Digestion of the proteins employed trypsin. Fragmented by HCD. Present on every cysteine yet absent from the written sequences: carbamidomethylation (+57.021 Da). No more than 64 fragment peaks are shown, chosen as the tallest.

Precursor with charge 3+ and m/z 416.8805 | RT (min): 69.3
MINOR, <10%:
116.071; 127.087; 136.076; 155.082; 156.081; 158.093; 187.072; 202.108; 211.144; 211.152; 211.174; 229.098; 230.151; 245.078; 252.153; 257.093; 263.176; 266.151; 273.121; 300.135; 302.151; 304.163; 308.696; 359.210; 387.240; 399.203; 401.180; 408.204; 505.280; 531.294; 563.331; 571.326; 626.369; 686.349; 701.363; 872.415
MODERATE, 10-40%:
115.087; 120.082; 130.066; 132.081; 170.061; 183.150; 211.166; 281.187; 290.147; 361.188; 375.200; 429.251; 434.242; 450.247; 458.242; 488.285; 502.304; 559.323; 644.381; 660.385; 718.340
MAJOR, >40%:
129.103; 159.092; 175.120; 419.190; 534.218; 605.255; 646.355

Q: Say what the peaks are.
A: {"175.120": "y1 +R", "290.147": "y2 +D", "419.190": "y3 +E", "534.218": "y4 +D", "605.255": "y5 +A", "718.340": "y6 +L", "408.204": "y7++ +P", "872.415": "y8 +G", "230.151": "b2 +TK", "434.242": "b4 +FG", "531.294": "b5 +P", "266.151": "b5++", "644.381": "b6 +L", "158.093": "y1-NH3", "273.121": "y2-NH3", "401.180": "y3-H2O", "359.210": "b3-H2O", "626.369": "b6-H2O", "127.087": "int(GP-CO)", "155.082": "int(GP)", "183.150": "int(PL-CO)", "187.072": "int(AD)", "211.144": "int(PL)", "245.078": "int(DE)", "302.151": "int(FGP)", "120.082": "imm(F)"}

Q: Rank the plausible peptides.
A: TKFGPLADEDR [very strong]

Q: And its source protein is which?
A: NADH dehydrogenase [ubiquinone] flavoprotein 1, mitochondrial (ND-51, Q9VMI3), residues 45 to 55.

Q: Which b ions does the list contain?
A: b2, b4, b5 and b6.

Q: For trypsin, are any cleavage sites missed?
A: Cleavage did not occur after K2; the total is 1.

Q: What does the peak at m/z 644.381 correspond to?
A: The peak at m/z 644.381 is assigned to b6, which represents the first 6 residues (TKFGPL), charge 1+.